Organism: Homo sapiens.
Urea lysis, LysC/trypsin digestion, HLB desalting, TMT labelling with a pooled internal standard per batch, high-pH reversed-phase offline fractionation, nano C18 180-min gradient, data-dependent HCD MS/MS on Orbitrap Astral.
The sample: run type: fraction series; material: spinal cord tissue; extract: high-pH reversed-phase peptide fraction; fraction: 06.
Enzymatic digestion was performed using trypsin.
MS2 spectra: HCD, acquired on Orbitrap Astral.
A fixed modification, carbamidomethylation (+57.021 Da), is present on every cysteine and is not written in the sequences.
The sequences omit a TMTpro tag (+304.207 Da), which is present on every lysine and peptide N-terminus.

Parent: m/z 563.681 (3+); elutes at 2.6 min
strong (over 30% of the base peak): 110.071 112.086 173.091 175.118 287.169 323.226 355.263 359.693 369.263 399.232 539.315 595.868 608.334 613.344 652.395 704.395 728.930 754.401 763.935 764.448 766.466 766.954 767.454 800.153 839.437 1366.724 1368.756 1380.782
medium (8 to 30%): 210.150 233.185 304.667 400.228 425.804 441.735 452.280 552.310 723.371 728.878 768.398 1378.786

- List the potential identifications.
  KLPENVQPR (high, 99%)

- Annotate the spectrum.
  m/z 595.87: b5++
m/z 175.12: y1
m/z 369.26: b1++
m/z 839.44: y7
m/z 613.34: y5
m/z 112.09: immonium R-NH3
m/z 425.80: b2++
m/z 400.23: y3

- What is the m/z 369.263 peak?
  The peak at m/z 369.263 is b1++: the first residue (K), charge 2+.